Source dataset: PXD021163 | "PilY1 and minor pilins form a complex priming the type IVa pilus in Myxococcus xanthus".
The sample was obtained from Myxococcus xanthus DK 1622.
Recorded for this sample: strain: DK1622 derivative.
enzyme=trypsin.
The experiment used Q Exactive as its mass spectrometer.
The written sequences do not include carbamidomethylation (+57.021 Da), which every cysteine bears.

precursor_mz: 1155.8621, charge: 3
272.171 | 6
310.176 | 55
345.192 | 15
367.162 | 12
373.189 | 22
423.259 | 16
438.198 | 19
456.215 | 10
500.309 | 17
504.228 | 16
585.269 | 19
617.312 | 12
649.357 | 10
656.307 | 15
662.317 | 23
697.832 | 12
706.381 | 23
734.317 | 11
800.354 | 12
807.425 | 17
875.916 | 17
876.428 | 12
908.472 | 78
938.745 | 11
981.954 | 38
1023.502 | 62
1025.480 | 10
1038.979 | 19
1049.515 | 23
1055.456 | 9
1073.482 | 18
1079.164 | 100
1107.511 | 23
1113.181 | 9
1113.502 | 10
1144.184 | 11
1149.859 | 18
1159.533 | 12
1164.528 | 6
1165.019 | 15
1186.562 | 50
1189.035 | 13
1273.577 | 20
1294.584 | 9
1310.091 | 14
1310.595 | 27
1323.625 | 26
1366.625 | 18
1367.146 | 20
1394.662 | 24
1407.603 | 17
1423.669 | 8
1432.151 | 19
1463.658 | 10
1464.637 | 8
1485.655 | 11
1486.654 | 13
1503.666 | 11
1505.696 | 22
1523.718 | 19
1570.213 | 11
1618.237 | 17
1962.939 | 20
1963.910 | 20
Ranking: {"ETPGAFMLNQYHNPDNIEAHYN[Deamidated]TTGPEIYK": "confident"}
Modifications: deamidation on N22 | Monoisotopic mass: 3464.5619 Da | Precursor error: +0.7 ppm | Protein's organism: Myxococcus xanthus
Assignments: 310.176 is y2 | 367.162 is b4-H2O | 373.189 is int(PGAF) | 423.259 is y3 | 438.198 is b5-H2O | 456.215 is b5 | 504.228 is int(PGAFM) | 585.269 is b6-H2O | 617.312 is int(PGAFML) | 649.357 is y5 | 662.317 is y11(2+) | 697.832 is y12(2+) | 706.381 is y6 | 734.317 is b7 | 807.425 is y7 | 875.916 is y15(2+) | 908.472 is y8 | 981.954 is y17(2+) | 1023.502 is y9 | 1038.979 is y18(2+) | 1079.164 is y28(3+) | 1107.511 is y19(2+) | 1149.859 is prec-H2O(3+) | 1186.562 is y10 | 1189.035 is y20(2+) | 1310.091 is y22(2+) | 1310.595 is y22(2+)+i | 1323.625 is y11 | 1366.625 is y23(2+) | 1394.662 is y12 | 1432.151 is y24(2+) | 1485.655 is b13-H2O | 1486.654 is b13-NH3 | 1503.666 is b13 | 1505.696 is y25(2+) | 1523.718 is y13 | 1570.213 is b28-NH3(2+) | 1618.237 is y28(2+)